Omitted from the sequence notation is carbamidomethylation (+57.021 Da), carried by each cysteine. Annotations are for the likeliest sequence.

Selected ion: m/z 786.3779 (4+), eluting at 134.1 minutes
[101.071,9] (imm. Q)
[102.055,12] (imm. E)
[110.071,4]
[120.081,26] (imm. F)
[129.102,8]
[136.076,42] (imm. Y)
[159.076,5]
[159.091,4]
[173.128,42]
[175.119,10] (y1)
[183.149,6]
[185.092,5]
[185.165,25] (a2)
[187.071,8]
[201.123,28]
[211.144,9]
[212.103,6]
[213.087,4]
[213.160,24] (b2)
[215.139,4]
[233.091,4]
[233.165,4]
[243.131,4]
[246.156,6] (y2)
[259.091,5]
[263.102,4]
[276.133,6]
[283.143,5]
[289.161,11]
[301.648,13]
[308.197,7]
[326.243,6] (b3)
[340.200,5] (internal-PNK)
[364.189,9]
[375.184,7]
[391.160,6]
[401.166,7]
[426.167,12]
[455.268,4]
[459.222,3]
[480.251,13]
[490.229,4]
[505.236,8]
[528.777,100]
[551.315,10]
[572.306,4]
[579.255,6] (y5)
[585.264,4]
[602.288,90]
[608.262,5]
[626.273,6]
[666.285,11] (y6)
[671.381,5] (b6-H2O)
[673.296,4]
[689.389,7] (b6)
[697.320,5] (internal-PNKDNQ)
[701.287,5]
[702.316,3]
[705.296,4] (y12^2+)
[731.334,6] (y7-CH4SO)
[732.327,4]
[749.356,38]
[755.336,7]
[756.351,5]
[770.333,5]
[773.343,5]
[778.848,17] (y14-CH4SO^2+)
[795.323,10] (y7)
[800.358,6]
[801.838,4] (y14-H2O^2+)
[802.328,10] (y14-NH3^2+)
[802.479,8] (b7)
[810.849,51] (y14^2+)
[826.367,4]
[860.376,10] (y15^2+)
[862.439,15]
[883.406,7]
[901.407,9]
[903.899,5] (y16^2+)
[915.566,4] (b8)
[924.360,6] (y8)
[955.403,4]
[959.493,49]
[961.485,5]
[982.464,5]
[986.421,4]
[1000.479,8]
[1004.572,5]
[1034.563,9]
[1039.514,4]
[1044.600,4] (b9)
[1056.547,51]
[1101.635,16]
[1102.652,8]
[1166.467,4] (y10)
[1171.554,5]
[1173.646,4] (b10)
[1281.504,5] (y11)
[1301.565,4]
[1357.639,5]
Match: IVLFDTLLEEYSVPNKDNQEESGM[Oxidation]EAR (0.99)
PTMs: oxidation on M24
Chemical formula: C135H212N34O50S
Calculated monoisotopic mass: 3141.4812 Da
Precursor mass error: +0.4 ppm
Matched intensity: 31%
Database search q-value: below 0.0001
From protein: CAAX prenyl protease 1 homolog (Zmpste24, Q80W54)
Precursor neutral mass: 3141.482 Da
Residues whose order the peaks leave open: I1-V2, F4-T6, P14-N15, N18-Q19, G23-E25
Probable co-eluting peptide: TVYFDFQVGEDPPLFPSENR [z=3] - b2 201.123, y2 289.161, b3 364.189, y4 505.236, y5 602.288, y6 749.356, y7 862.439, b7 901.407, y8 959.493, b8 1000.479, y9 1056.547, b11 1301.565, y12 1357.639

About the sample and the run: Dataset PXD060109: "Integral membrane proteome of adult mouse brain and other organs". The origin of the sample is Mus musculus. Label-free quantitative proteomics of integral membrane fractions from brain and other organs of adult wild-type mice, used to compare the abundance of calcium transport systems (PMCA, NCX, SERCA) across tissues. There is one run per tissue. Sample details: genotype: wild type; material: lung; extract: integral membrane fraction (carbonate-extracted); time: adult. Proteins were digested with trypsin.